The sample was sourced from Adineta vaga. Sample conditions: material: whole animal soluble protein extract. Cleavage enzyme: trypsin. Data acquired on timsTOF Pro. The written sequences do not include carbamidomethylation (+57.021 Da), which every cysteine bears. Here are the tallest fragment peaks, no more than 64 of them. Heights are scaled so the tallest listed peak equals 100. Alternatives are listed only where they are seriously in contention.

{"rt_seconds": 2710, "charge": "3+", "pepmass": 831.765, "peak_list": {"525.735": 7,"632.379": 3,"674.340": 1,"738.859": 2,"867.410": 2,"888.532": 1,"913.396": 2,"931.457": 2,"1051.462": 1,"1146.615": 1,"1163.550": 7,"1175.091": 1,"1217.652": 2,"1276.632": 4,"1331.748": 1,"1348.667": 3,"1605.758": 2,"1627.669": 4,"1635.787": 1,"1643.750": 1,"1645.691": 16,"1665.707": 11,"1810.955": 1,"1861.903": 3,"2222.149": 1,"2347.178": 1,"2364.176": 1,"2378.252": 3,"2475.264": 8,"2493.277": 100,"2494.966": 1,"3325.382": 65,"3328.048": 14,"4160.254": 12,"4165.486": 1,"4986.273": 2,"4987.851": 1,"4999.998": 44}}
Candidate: DRPAQDTEHILAEEQKPLFQK (high)
Mods: none
Formula: C109H173N31O36
Matched intensity: 43%
Bond coverage: 12 of 20
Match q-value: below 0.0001
Order taken from the database: P3-E8, P17-Q20
Fragment annotation: 2493.28 parent, 525.74 b9 2+, 1163.55 b10, 1276.63 b11, 1861.90 b16, 632.38 y5, 2378.25 y20, 931.46 b16 2+, 867.41 b15 2+, 913.40 b8, 1217.65 y10, 1605.76 b14, 738.86 b13 2+, 1146.62 y9, 674.34 b12 2+, 2347.18 b20, 2222.15 y19, 888.53 y7